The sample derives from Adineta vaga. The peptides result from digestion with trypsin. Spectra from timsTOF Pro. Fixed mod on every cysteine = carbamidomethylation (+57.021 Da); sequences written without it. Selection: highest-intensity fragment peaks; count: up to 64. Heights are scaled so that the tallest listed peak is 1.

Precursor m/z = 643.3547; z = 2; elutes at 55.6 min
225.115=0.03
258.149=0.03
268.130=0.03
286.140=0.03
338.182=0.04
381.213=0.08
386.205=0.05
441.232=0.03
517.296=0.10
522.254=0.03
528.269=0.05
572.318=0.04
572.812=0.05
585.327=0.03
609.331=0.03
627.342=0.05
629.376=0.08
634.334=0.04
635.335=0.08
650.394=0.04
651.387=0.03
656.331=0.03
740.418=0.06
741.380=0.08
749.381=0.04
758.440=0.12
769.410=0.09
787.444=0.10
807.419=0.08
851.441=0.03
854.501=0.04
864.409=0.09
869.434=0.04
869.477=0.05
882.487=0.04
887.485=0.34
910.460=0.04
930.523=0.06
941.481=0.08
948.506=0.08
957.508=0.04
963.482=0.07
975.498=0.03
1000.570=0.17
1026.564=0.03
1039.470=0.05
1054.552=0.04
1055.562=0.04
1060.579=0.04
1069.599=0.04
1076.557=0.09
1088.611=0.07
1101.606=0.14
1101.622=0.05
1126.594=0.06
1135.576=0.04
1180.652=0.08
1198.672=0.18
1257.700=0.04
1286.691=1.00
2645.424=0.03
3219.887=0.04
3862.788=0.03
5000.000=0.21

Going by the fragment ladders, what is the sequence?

The uncharged mass of the precursor at m/z 643.3547 (2+) is 1284.695 Da.

From the C-terminus, the y series, with water plus one proton (19.018) as its origin:
y? 517.296: +498.278 = an unassigned stretch
y? 758.440: +241.144 = a gap (could be L/I + Q, in either order)
y? 887.485: +129.045 = E
y? 1000.570: +113.085 = L/I
y? 1101.622: +101.052 = T
y? 1198.672: +97.050 = P
Remainder from the last y ion to MH+: 87.03 = S

Here is the b series, read from the N-terminus and starting from a proton (1.007):
b? 286.140: +285.133 = a gap (could be E + R, or V + W, in either order)
b? 528.269: +242.129 = a gap (could be E + L/I, or K + N, in either order)
b? 656.331: +128.062 = Q
b? 769.410: +113.079 = L/I
b? 882.487: +113.077 = L/I
MH+ less water exceeds the last b ion by 385.20, corresponding to an unassigned stretch

The steps fix SPTLEQLL[385.20 Da], where a mass stands for residues that they leave open. Any L could be I.

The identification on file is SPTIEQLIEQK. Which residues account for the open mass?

EQK weighs 385.196, for the gap of 385.20.
The peptide's calculated mass is 1284.693 Da.

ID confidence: high, 99%
Peak identities: y4 (517.296), y6 +QL (758.440), y7 +E (887.485), y8 +I (1000.570), y9 +T (1101.622), y10 +P (1198.672), b3 +SPT (286.140), b5 +IE (528.269), b6 +Q (656.331), b7 +L (769.410), b8 +I (882.487), y3-H2O (386.205), y7-H2O (869.477), y10-H2O (1180.652), b3-H2O (268.130), b4-H2O (381.213), a3 (258.149), a8 (854.501), int(PTIE) (441.232)